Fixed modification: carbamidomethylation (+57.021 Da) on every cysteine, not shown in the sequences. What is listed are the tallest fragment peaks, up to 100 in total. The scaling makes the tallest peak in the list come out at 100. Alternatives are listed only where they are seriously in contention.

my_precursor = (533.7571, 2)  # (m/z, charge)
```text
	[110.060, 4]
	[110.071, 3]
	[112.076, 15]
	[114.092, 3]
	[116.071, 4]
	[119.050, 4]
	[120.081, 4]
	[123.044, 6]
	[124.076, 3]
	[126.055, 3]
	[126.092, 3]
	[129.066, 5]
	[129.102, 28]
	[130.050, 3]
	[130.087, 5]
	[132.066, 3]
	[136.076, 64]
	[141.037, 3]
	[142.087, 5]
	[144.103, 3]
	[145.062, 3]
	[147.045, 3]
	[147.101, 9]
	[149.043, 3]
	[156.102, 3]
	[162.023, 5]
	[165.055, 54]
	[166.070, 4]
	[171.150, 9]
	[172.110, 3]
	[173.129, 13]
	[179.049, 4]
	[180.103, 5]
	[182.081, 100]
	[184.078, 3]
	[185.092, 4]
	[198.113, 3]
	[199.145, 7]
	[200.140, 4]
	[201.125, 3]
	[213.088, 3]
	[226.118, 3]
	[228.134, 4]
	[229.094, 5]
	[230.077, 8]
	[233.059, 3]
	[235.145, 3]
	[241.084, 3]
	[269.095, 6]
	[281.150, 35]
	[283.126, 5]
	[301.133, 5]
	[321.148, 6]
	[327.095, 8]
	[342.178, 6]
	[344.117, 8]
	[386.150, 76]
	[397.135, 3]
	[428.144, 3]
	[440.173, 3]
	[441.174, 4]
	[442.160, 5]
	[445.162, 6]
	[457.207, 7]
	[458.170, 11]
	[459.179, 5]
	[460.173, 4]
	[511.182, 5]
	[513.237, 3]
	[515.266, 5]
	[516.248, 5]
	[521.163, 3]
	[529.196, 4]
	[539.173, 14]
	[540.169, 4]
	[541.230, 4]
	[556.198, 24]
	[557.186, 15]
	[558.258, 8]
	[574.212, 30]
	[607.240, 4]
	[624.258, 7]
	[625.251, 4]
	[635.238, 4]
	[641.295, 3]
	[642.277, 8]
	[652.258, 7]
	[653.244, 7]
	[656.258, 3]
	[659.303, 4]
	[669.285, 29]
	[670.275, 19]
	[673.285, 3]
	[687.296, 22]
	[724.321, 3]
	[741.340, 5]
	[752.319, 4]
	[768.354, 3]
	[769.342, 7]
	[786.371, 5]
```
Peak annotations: 182.081: y1 +Y; 281.150: y2 +V; 460.173: b4; 574.212: b5 +N; 687.296: b6 +I; 786.371: b7 +V; 213.088: b2-H2O; 442.160: b4-H2O; 556.198: b5-H2O; 557.186: b5-NH3; 669.285: b6-H2O; 670.275: b6-NH3; 768.354: b7-H2O; 769.342: b7-NH3; 659.303: a6; 342.178: NNI internal; 457.207: DNNI internal; 136.076: immonium Y
Proposed peptide: ETDNNIVVY
Certainty: 0.99
PTMs: none | Formula: C46H71N11O18 | Calculated mass: 1065.4979 Da | Precursor mass error: +1.7 ppm | Explained intensity: 41% | Species: Homo sapiens | Residues the ladder does not order: E1-N4

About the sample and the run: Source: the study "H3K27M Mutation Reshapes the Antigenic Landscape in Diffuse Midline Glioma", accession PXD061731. Organism of origin: Homo sapiens. Conditions of this sample: strain: BT245; material: cells; genotype: H3K27M knockout (mutant H3F3A allele disrupted); health: diffuse midline glioma, H3K27-altered; treatment: untreated; medium: tumour stem medium; extract: HLA class I immunoprecipitation (W6/32). Enzyme: none (no digestion step). Run on Orbitrap Exploris 480, fragmented with HCD.